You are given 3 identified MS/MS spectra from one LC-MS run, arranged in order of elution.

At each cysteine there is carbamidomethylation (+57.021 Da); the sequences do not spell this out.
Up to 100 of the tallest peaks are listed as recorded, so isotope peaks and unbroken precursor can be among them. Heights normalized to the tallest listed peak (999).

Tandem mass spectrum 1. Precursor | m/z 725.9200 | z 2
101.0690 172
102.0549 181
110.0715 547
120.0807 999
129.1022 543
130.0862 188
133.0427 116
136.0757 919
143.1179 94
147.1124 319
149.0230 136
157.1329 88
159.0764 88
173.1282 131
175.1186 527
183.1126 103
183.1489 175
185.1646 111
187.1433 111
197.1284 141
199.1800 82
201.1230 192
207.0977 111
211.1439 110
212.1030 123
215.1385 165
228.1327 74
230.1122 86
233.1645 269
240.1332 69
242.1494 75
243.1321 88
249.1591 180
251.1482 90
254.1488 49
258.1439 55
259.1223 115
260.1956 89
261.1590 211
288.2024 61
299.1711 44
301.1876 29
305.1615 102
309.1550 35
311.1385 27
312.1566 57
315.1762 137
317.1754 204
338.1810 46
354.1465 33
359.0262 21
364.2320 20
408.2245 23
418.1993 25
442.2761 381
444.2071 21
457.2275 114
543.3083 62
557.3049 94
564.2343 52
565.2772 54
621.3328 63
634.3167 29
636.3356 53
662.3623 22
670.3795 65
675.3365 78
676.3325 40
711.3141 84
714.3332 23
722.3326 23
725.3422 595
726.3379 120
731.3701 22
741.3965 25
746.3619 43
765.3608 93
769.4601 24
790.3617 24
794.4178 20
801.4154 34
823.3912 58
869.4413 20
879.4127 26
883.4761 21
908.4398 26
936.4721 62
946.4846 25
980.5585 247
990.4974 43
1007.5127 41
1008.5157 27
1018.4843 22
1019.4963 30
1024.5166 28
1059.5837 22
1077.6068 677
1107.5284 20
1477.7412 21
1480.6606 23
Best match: IFIPPNVIN[Deamidated]GPLR, 0.99
Precursor mass error: -6.2 ppm
Intensity explained: 29%
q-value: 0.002
Ion assignments:
imm. F 120.0807
y1 175.1186
a2 233.1645
b2 261.1590
y2 288.2024
internal PPN 309.1550
internal PPNV 408.2245
y4 442.2761
y5 557.3049
internal PPNVIN[Deamidated] 636.3356
y6 670.3795
y7 769.4601
y9 980.5585
y10 1077.6068

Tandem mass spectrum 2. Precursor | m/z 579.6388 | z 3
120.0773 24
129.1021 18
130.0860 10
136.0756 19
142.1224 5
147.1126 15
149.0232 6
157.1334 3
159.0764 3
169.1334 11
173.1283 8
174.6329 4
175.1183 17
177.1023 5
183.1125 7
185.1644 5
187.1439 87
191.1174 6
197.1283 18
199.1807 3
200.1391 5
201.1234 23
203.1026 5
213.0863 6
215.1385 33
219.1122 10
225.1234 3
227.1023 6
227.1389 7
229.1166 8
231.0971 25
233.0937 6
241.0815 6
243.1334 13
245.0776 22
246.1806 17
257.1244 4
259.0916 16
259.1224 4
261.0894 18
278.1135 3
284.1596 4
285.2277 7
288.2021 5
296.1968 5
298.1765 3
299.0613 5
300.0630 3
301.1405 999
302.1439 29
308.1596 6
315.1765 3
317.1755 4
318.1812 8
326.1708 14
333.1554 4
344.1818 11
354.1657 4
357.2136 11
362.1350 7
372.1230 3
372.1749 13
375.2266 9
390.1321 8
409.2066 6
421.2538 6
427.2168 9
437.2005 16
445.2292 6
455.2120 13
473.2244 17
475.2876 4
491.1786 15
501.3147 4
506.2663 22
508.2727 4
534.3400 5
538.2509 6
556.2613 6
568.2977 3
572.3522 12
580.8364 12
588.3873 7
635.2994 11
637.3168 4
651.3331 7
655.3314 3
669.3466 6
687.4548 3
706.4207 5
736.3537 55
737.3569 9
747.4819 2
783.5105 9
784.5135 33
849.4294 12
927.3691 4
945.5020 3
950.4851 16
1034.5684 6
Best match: TIEELTVTITEMEVK selected as M+1, 0.99
Intensity explained: 23%
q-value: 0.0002
Ion assignments:
y1-H2O 129.1021
y1-NH3 130.0860
y1 147.1126
a2 187.1439
b2-H2O 197.1283
b2 215.1385
y2 246.1806
b3-H2O 326.1708
b3 344.1818
internal IEE-H2O 354.1657
y3-H2O 357.2136
internal TEM 362.1350
internal EME-H2O 372.1230
internal IEE 372.1749
y3 375.2266
internal EME 390.1321
a4 445.2292
b4-H2O 455.2120
b4 473.2244
internal TEME 491.1786
y4 506.2663
b5-H2O 568.2977
y5 635.2994
b6-H2O 669.3466
y6 736.3537
y6 M+1 737.3569
y7 849.4294
y8 950.4851

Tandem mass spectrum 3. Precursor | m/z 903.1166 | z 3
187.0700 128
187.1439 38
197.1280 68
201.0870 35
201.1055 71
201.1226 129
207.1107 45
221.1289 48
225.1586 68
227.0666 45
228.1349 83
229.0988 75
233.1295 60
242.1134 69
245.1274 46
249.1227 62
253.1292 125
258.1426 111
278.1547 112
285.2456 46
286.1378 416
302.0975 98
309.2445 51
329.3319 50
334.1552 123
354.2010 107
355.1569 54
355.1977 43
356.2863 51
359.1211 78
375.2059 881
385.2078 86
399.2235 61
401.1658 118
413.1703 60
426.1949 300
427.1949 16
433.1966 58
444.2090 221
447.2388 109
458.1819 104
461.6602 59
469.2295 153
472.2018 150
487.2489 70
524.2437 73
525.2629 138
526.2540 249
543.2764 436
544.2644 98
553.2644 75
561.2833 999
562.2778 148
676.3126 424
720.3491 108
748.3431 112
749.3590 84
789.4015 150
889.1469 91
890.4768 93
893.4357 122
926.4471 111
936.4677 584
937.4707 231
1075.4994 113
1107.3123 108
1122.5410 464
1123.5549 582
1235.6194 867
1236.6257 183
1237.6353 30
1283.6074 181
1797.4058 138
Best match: SMVIDWNKVGGDGILWFIDWPMK, 0.90
Precursor mass error: -2.2 ppm
Intensity explained: 53%
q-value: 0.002
Ion assignments:
internal PM-CO 201.1055
internal PM 229.0988
y2 278.1547
internal DGI 286.1378
internal WF 334.1552
y3 375.2059
internal DGIL 399.2235
internal LWF 447.2388
y4-H2O 543.2764
y4-NH3 544.2644
y8-NH3++ 553.2644
y4 561.2833
y5 676.3126
y6 789.4015
y7 936.4677
y7 M+1 937.4707
y8 1122.5410
y9 1235.6194
y9 M+1 1236.6257
y9 M+2 1237.6353

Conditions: The sample was sourced from Schistosoma mansoni. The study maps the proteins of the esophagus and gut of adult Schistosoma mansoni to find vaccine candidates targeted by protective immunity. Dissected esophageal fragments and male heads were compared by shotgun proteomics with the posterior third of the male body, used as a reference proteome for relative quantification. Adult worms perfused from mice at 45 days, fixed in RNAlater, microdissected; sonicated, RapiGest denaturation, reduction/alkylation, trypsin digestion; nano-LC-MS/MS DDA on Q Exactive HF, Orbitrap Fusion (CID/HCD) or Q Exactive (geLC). Digestion enzyme: trypsin.